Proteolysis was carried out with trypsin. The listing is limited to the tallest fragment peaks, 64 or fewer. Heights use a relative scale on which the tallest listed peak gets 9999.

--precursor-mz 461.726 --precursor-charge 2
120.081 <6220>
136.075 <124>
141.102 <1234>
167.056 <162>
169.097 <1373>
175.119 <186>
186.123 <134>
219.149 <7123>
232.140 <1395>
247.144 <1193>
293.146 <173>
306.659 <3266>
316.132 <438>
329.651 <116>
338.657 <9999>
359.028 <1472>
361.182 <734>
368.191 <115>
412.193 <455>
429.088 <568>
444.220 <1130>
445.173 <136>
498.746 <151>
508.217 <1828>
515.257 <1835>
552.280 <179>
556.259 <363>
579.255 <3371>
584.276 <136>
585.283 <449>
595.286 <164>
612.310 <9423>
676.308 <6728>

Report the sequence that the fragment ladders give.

The neutral mass calculated from the precursor m/z 461.726 and charge 2+ is 921.437 Da.

Here is the y series, read from the C-terminus and starting from water plus a proton (19.018):
y1 175.119: +156.101 = R
y2 232.140: +57.021 = G
y3 361.182: +129.042 = E
y4 508.217: +147.035 = M(+15.99)
y5 579.255: +71.038 = A
y6 676.308: +97.053 = P
Between the last y ion and the whole peptide (MH+): 246.14 = maybe F + V; order not shown

From these steps alone: [246.14 Da]PAM[Oxidation]EGR.

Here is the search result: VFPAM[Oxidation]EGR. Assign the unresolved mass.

VF accounts for the 246.14 gap (calc. 246.137).
Calculated mass 921.438 Da; observed 921.437 Da.

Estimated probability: 99%
Ion assignments: 175.119 = y1; 232.140 = y2; 361.182 = y3; 508.217 = y4; 579.255 = y5; 676.308 = y6; 338.657 = y6²⁺; 412.193 = y7²⁺; 247.144 = b2; 444.220 = y4-CH4SO; 515.257 = y5-CH4SO; 612.310 = y6-CH4SO; 306.659 = y6-CH4SO²⁺; 329.651 = y6-H2O²⁺; 219.149 = a2; 141.102 = internal PA-CO; 169.097 = internal PA; 316.132 = internal PAM[Oxidation]; 445.173 = internal PAM[Oxidation]E; 120.081 = F immonium